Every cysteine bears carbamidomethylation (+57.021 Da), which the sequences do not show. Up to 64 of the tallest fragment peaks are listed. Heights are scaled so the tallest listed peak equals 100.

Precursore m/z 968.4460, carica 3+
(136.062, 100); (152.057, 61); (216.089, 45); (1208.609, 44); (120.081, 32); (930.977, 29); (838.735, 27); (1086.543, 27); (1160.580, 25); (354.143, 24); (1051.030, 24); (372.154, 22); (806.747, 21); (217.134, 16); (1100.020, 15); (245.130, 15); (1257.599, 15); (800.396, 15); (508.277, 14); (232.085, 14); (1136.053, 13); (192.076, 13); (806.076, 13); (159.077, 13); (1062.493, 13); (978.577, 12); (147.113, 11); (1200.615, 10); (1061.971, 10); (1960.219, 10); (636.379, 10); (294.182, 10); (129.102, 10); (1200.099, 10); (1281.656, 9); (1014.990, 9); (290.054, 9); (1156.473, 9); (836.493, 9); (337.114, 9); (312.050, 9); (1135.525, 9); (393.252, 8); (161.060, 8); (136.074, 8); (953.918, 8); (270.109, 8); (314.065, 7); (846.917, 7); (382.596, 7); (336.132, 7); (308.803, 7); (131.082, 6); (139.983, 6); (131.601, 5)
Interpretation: unidentified
Precursor neutral mass: 2902.316 Da

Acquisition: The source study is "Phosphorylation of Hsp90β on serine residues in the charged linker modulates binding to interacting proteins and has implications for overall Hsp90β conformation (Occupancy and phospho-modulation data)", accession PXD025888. This sample is of Homo sapiens origin. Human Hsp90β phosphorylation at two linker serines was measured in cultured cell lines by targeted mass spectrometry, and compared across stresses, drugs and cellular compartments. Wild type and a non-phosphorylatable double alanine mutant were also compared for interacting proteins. Mass spectrometer used: Orbitrap Fusion.